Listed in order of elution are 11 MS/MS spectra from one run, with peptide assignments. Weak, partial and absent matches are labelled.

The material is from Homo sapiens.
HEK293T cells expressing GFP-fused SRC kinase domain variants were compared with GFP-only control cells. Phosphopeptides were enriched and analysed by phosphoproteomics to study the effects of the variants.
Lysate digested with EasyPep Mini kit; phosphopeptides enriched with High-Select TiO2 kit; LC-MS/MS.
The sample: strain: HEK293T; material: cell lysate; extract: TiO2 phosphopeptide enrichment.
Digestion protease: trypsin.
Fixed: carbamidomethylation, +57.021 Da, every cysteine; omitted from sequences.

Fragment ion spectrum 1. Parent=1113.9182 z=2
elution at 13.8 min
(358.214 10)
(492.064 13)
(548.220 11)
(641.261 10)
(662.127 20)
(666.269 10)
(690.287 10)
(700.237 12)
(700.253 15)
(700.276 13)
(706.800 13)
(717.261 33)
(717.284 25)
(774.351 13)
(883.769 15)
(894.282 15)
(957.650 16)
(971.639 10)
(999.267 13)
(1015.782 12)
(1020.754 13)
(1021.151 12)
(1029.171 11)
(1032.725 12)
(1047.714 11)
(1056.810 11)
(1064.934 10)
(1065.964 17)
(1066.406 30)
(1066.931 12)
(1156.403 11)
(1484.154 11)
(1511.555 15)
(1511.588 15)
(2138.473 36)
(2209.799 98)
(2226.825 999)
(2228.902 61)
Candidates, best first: {"NEENTEPGAES(+79.97)SENADDPNK": "30%", "NEENTEPGAESS(+79.97)ENADDPNK": "30%"}
The doubt is over which residue is modified.
Matched peaks (best match): y3 (358.214), b6-NH3 (700.237), y14-H3PO4(2+) (706.800), b6 (717.261), precursor-H3PO4(2+) (1064.934), y10 (1156.403), precursor (2226.825)

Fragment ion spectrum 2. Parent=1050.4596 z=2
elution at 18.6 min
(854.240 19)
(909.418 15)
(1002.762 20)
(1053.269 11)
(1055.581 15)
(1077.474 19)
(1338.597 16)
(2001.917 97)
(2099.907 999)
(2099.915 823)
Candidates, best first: {"MRPNSNT(+79.97)PVNETATASDSK": "40%", "MRPNS(+79.97)NTPVNETATASDSK": "15%"}
The doubt is over which residue is modified.
Matched peaks (best match): y9 (909.418), b9 (1077.474), precursor (2099.907)

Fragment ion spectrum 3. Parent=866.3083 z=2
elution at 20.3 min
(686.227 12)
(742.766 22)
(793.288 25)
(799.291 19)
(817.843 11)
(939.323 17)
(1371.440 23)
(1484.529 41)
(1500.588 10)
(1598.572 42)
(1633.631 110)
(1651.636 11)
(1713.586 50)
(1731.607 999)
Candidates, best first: {"HGSY(+79.97)EDAVHS(+79.97)GALND": "70%", "HGS(+79.97)YEDAVHS(+79.97)GALND": "15%"}
The doubt is over which residue is modified.
Protein's organism: Homo sapiens
Matched peaks (best match): b12(2+) (686.227), b13(2+) (742.766), y7 (793.288), b8 (939.323), b12 (1371.440), b13 (1484.529), b14-H3PO4 (1500.588), b14 (1598.572), precursor (1731.607)

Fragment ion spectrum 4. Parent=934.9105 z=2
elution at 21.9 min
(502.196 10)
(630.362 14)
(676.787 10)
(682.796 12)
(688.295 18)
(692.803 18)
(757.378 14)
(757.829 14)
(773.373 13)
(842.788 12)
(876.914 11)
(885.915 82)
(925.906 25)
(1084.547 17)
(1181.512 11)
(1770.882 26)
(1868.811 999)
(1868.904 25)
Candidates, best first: {"DIQMAETS(+79.97)PEGTKPER": "50%", "DIQMAET(+79.97)SPEGTKPER": "5%"}
The doubt is over which residue is modified.
Matched peaks (best match): y5 (630.362), y12-NH3(2+) (682.796), b6 (688.295), precursor-H3PO4(2+) (885.915), precursor-H2O(2+) (925.906), y10 (1181.512), precursor (1868.811)

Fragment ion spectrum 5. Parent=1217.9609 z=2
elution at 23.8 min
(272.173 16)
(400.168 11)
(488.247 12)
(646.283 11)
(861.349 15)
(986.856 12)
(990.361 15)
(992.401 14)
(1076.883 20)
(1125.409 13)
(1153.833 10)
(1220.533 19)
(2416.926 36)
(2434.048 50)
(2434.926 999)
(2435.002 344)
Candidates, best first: {"VSVCAETY(+79.97)NPDEEEEDTDPR": "85%"}
Mods: phosphorylation on Y8
Mass error: -3.4 ppm
Bond coverage: 5 of 19
Protein's organism: Homo sapiens
Order taken from the database: V1-E6, T7-Y8, N9-E13, E14-D16, T17-D18, P19-R20
Matched peaks: y2 (272.173), y4 (488.247), b6 (646.283), y7 (861.349), y16-NH3(2+) (986.856), b8 (990.361), precursor (2434.926)

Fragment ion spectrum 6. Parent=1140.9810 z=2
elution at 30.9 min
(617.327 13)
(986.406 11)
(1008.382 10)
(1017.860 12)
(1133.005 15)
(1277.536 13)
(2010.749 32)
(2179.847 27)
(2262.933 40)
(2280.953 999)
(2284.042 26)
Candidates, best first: {"LVY(+79.97)STCSLCQEENEDVVR": "40%", "LVYS(+79.97)TCSLCQEENEDVVR": "10%", "LVYSTCS(+79.97)LCQEENEDVVR": "5%", "LVYST(+79.97)CSLCQEENEDVVR": "5%"}
The doubt is over which residue is modified.
Matched peaks (best match): y5 (617.327), b8-H2O (986.406), y10 (1277.536), precursor (2280.953)

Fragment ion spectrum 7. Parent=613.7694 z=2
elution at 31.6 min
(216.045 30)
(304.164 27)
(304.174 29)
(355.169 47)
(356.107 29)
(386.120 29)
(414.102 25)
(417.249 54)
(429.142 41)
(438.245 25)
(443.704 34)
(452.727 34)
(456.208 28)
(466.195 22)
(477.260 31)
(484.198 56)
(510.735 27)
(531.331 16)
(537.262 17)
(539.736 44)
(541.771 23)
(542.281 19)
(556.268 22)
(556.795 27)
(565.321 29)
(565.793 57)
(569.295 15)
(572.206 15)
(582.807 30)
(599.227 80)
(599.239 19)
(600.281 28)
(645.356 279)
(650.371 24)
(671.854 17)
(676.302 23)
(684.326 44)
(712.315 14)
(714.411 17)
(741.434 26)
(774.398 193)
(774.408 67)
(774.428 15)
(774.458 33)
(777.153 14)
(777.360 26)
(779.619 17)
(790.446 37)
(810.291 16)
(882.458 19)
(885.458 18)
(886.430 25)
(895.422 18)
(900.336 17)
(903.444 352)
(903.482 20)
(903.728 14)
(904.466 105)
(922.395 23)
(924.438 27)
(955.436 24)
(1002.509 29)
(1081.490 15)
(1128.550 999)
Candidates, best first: {"GS(+79.97)VEEDILER": "99%"}
Mods: phosphorylation on S2
Mass error: +1.2 ppm
Bond coverage: 6 of 9
Protein's organism: Homo sapiens
Order taken from the database: G1-S2, D6-I7, E9-R10
Matched peaks: y2 (304.164), y3 (417.249), b5-H3PO4 (484.198), b6-H3PO4 (599.227), y5 (645.356), b7-H3PO4 (712.315), y6 (774.398), b7 (810.291), y7 (903.444), y8 (1002.509)

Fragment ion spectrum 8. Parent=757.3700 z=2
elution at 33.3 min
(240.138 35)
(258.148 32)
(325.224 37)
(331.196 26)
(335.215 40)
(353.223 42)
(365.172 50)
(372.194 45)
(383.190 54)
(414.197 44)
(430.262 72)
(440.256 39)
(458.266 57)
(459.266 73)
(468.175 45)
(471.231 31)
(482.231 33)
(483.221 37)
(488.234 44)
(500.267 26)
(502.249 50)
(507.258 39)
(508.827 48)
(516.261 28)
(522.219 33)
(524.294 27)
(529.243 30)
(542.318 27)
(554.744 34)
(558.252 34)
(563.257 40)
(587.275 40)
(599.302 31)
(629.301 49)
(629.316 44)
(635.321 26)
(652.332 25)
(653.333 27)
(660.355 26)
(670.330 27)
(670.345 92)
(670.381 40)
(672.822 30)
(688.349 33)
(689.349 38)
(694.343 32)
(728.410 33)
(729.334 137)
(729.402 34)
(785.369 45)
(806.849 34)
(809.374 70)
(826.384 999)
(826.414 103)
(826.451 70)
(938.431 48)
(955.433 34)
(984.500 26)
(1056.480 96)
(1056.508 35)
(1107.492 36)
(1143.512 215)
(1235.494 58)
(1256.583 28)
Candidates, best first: {"AVSISTEPPTY(+79.97)LR": "98%"}
Mods: phosphorylation on Y11
Mass error: +1.9 ppm
Bond coverage: 6 of 12
Protein's organism: Homo sapiens
Order taken from the database: A1-S3, P9-R13
Matched peaks: b3-H2O (240.138), b3 (258.148), b4-H2O (353.223), b5-H2O (440.256), b5 (458.266), y9-H2O(2+) (563.257), a7 (660.355), b7-H2O (670.345), b7 (688.349), y5 (729.334), y6-NH3 (809.374), y6 (826.384), y7 (955.433), y8 (1056.480), y9 (1143.512), y10 (1256.583)

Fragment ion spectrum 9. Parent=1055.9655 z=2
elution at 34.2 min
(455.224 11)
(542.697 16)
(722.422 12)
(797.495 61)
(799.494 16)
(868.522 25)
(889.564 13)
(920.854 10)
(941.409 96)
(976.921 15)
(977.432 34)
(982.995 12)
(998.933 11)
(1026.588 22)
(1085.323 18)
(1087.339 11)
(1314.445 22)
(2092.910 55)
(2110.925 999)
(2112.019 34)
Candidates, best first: {"TGAPQY(+79.97)GSY(+79.97)GTAPVNLNIK": "75%", "TGAPQY(+79.97)GS(+79.97)YGTAPVNLNIK": "10%", "TGAPQYGS(+79.97)Y(+79.97)GTAPVNLNIK": "5%"}
The doubt is over which residue is modified.
Protein's organism: Homo sapiens
Matched peaks (best match): b5 (455.224), y7 (797.495), y8 (868.522), y16(2+) (941.409), y17(2+) (976.921), y17(2+) M+1 (977.432), y10 (1026.588), b9 (1085.323), b12 (1314.445), precursor (2110.925)

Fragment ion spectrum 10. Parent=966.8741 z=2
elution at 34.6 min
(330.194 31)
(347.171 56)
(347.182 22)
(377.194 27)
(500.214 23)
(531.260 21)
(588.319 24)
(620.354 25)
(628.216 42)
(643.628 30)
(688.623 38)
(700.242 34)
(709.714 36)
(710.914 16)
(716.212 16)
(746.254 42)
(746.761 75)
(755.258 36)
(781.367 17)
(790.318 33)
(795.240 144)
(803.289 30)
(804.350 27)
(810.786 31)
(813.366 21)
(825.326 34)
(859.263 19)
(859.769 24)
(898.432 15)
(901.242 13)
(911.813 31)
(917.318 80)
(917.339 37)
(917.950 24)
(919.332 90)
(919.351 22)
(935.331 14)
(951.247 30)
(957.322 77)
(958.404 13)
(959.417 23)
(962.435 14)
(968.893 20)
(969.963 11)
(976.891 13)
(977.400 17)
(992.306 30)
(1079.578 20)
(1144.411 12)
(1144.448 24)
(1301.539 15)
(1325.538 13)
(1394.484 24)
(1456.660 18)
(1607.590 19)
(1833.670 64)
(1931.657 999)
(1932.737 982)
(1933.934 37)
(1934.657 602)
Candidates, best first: {"VPMY(+79.97)EEQWSYYDDK": "80%", "VPMYEEQWS(+79.97)YYDDK": "10%"}
The doubt is over which residue is modified.
Protein's organism: Homo sapiens
Matched peaks (best match): b5 (700.242), y6 (790.318), y11(2+) (803.289), y13(2+) (917.339), y7-H2O (958.404), y13 (1833.670), precursor (1932.737)

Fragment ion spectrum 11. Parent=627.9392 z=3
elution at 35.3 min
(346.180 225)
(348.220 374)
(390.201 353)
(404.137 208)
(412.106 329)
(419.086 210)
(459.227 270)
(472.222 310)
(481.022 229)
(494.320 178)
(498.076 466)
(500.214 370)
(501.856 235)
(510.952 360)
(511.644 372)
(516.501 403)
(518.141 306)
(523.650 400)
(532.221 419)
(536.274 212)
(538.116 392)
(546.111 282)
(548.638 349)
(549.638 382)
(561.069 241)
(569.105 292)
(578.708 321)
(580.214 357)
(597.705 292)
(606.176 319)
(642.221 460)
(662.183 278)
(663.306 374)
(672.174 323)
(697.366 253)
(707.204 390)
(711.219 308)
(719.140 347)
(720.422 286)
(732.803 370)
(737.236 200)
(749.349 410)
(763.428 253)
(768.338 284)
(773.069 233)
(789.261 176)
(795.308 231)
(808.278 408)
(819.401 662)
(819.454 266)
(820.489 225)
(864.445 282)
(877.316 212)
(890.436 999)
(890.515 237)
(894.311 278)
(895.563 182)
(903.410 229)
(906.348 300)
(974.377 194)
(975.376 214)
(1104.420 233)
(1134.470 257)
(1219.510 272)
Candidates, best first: {"SVVDYNAY(+79.97)AGVWSQDK": "90%"}
Mods: phosphorylation on Y8
Mass error: -1.3 ppm
Bond coverage: 5 of 15
Protein's organism: Homo sapiens
Order taken from the database: S1-A7, G10-V11, W12-S13, Q14-K16
Matched peaks: y3 (390.201), y4-H2O (459.227), y5 (663.306), y12-NH3(2+) (732.803), b7 (749.349), y7 (819.401), y8 (890.436), b8-H2O (974.377), b8-H2O M+1 (975.376), b11 (1219.510)